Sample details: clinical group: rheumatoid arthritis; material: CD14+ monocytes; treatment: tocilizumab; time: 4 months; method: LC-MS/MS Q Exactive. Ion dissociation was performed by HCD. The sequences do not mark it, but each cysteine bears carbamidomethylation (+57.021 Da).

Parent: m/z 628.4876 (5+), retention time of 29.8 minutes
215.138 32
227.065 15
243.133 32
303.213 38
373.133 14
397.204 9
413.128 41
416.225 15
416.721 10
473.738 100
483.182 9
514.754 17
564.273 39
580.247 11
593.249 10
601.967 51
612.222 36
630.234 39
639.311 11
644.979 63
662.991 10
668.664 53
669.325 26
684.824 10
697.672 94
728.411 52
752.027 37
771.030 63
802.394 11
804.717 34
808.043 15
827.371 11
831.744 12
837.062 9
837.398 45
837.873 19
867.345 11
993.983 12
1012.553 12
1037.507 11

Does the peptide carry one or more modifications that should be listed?
Modifications to report: none.

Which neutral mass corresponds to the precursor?
3137.402 Da, from (m/z − 1.00728) × 5.

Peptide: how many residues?
It contains 28 residues.

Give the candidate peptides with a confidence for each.
QDEGAEPTGYSAELSSEGIRDDRNEEKR [secure]

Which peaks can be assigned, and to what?
internal-EL-CO at 215.138, b2-NH3+ at 227.065, internal-EL at 243.133, y2+ at 303.213, b3+ at 373.133, b4-NH3+ at 413.128, y6++ at 416.225, y7++ at 473.738, b5-H2O+ at 483.182, y14+++ at 564.273, y15+++ at 601.967, b6-H2O+ at 612.222, b6+ at 630.234, y16+++ at 644.979, y17+++ at 668.664, y18+++ at 697.672, y19+++ at 752.027, y20+++ at 771.030, y13++ at 802.394, y21+++ at 804.717, y22+++ at 837.062, y14-NH3++ at 837.398, b9-H2O+ at 867.345, y17-NH3++ at 993.983

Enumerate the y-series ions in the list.
y2, y6, y7, y13, y14, y15, y16, y17, y18, y19, y20, y21 and y22.

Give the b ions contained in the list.
b3 and b6.

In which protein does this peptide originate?
Ezrin (EZR, P15311), residues 490 to 517.